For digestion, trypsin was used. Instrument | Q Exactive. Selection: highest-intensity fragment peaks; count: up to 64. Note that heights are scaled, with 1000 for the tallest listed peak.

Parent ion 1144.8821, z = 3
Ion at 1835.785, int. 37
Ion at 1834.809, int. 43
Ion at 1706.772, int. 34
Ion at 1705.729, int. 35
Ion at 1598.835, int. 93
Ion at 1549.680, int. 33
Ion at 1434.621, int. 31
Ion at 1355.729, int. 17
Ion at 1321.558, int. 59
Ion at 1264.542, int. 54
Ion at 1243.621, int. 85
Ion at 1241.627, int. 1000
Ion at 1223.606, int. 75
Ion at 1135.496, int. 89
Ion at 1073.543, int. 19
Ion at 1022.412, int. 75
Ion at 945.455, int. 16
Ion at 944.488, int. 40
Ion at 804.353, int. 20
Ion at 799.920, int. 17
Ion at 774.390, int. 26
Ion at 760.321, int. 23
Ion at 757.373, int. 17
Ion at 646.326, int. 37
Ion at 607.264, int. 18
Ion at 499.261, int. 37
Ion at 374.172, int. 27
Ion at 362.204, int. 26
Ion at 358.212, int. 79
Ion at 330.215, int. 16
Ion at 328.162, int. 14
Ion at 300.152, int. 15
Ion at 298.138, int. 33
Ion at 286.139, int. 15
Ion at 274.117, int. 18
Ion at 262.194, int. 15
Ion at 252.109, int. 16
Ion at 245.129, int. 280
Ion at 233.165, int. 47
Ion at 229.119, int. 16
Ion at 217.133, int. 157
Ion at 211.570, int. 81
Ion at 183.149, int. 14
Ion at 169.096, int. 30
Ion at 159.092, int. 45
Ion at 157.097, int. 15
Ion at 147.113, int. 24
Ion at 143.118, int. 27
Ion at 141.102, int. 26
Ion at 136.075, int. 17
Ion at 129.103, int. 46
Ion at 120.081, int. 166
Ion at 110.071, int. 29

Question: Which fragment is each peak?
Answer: {"y1": 147.113, "y3": 362.204, "y4": 499.261, "y5": 646.326, "y6": 774.390, "y8": 944.488, "y9": 1073.543, "y11": 1241.627, "y14": 1598.835, "y14 2+": 799.920, "b2": 274.117, "b5": 760.321, "b7": 1022.412, "b8": 1135.496, "b9": 1264.542, "b10": 1321.558, "b11": 1434.621, "b12": 1549.680, "b15": 1834.809, "y1-H2O": 129.103, "y6-NH3": 757.373, "y11-H2O": 1223.606, "int(PA-CO)": 141.102, "int(GV)": 157.097, "int(PA)": 169.096, "int(PF-CO)": 217.133, "int(LD)": 229.119, "int(PF)": 245.129, "int(HN)": 252.109, "int(GLD)": 286.139, "int(PAE)": 298.138, "int(PFI)": 358.212, "int(EPF)": 374.172, "immonium H": 110.071, "immonium F": 120.081, "immonium Y": 136.075, "immonium W": 159.092}

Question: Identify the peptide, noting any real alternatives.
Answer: SWWHYDFLEGLDGVEPFIPAEGIQFHNTK
Estimated confidence: 0.99

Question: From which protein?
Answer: Uncharacterized protein YxjH (yxjH, P42319), residues 82 to 110.